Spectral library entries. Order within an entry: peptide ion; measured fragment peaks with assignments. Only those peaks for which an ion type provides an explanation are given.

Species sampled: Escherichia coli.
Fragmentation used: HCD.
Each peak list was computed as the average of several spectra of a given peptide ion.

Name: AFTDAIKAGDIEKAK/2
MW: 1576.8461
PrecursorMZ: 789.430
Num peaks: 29
120.082 12 F immonium
129.103 100 y1-H2O
147.114 15 y1
191.120 24 a2
200.141 8 y2-H2O
218.151 28 y2
219.115 22 b2
288.121 12 int. TDA
320.163 8 b3
346.250 15 y3
435.192 13 b4
488.216 10 b5-H2O
506.227 29 b5
588.375 12 y5
601.301 8 b6-H2O
619.317 13 b6
680.383 18 y13++
716.389 11 b14++
742.427 11 y7-H2O
760.429 16 y7
780.428 26 p-H2O++
780.920 18 p-NH3++
818.462 16 b8
831.463 41 y8
959.560 45 y9
1072.656 15 y10
1143.674 11 y11
1232.631 10 b12
1359.783 9 y13
Certainty: 99%

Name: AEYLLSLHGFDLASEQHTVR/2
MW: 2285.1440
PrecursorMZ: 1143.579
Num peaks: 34
102.055 5 E immonium
110.071 48 H immonium
120.081 7 F immonium
136.076 86 Y immonium
173.092 11 a2
175.119 32 y1
195.088 15 int. HG
201.087 58 b2
249.160 15 int. YL-CO
251.150 8 int. LH
274.188 5 y2
277.154 18 int. YL
293.113 6 int. EY
364.150 100 b3
375.234 10 y3
406.199 6 int. EYL
449.240 11 a4
457.183 11 int. HGFD
477.233 25 b4
495.268 7 y4-NH3
512.294 11 y4
562.319 6 a5
590.319 7 b5
659.339 10 b6-H2O
677.352 6 b6
748.868 13 y13++
856.429 12 y7
1040.548 37 y9
1155.579 18 y10
1302.650 17 y11
1479.713 8 y13-NH3
1496.723 43 y13
1696.839 21 y15
1809.941 9 y16
Certainty: 99%

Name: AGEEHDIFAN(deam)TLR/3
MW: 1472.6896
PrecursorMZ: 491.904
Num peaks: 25
101.071 7 a2
102.055 6 E immonium
110.072 29 H immonium
120.081 100 F immonium
129.066 13 b2
175.119 27 y1
191.118 7 int. FA-CO
219.113 8 int. FA
253.093 8 int. HD
288.204 6 y2
389.251 46 y3
487.251 6 y4-NH3
504.278 62 y4
558.291 5 y5-NH3
575.317 62 y5
621.223 6 b6-H2O
639.237 37 b6
701.828 7 y12++
702.337 8 y12++ isotope
722.386 21 y6
724.324 11 a7
752.321 27 b7
835.461 7 y7
899.386 10 b8
950.494 7 y8
Certainty: 99%